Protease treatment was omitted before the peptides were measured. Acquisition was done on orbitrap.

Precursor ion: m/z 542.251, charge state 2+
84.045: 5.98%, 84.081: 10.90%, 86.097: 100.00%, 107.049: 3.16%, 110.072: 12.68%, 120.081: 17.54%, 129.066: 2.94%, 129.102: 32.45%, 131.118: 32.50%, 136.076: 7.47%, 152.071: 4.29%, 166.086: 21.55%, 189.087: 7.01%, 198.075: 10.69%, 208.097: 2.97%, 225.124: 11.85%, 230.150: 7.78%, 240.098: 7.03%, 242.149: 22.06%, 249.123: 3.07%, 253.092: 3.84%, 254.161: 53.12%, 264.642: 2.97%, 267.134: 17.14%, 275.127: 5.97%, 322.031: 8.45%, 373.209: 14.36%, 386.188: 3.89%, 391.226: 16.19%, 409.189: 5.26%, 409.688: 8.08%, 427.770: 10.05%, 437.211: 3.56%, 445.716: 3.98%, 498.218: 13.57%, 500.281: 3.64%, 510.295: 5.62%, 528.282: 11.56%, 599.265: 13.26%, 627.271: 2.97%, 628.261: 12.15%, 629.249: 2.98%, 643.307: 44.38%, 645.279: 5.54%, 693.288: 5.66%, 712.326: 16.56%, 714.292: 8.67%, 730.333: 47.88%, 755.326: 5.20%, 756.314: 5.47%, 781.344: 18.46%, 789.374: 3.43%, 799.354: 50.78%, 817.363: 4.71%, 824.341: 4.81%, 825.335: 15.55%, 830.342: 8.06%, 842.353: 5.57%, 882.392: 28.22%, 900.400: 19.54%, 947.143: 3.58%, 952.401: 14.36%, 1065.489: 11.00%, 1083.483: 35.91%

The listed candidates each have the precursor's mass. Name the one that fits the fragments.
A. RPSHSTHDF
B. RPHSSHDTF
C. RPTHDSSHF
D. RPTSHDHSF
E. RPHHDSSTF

E, which is RPHHDSSTF. Matched b and y ions per candidate: 3 for A, 8 for B, 4 for C, 3 for D and 12 for E.

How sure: confident
Ion assignments:
110.072: Imm-H
120.081: Imm-F
166.086: y_1+
189.087: ST internal
249.123: y_2-H2O+
253.092: HD internal
254.161: b_2+
264.642: b_4++
267.134: y_2+
275.127: HH internal
373.209: b_3-H2O+
391.226: b_3+
409.189: b_7++
500.281: a_4+
528.282: b_4+
643.307: b_5+
693.288: y_6+
712.326: b_6-H2O+
730.333: b_6+
789.374: a_7+
799.354: b_7-H2O+
817.363: b_7+
830.342: y_7+
900.400: b_8-H2O+